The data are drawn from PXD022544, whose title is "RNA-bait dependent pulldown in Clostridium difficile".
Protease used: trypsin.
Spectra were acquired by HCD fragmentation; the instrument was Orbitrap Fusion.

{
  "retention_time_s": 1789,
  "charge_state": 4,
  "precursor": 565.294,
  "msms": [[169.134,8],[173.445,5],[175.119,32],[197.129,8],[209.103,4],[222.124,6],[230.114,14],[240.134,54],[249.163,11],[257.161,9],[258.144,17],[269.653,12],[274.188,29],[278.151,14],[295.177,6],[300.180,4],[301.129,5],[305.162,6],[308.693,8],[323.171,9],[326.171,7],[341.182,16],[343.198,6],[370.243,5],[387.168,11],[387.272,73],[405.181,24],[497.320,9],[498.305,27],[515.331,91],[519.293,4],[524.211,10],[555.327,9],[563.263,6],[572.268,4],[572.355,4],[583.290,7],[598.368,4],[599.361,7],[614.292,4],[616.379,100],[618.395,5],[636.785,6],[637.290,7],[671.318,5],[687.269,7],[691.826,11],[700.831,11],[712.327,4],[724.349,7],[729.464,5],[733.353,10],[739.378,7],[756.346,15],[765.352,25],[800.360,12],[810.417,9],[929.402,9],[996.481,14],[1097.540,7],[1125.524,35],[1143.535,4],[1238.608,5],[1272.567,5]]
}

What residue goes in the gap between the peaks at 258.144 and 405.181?
Gap of 147.037 observed, consistent with residue mass 147.035 for methionine (M) with oxidation.

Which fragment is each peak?
ion	m/z
y1 +R	175.119
y2 +V	274.188
y3 +L	387.272
y4 +Q	515.331
y5 +T	616.379
y5^2+	308.693
y6 +I	729.464
b2 +EK	258.144
b3 +M[+15.9949]	405.181
b12^2+	700.831
b13^2+ +E	765.352
y2-NH3	257.161
y3-NH3	370.243
y4-H2O	497.320
y4-NH3	498.305
y5-H2O	598.368
y5-NH3^2+	300.180
b2-H2O	240.134
b3-CH4SO	341.182
b3-H2O	387.168
b5-H2O	583.290
b6-H2O	712.327
b12-H2O^2+	691.826
b13-H2O^2+	756.346
int(PV-CO)	169.134
int(PV)	197.129
int(HA)	209.103
int(TQ)	230.114
int(YH)	301.129
int(PVE)	326.171
int(ITQ)	343.198
int(PVELYH)	739.378

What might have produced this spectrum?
{"EKM[+15.9949]PVELYHAGEEITQLVR": "99%"}

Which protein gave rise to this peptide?
Polyribonucleotide nucleotidyltransferase (pnp, Q18BI4), residues 229 to 247.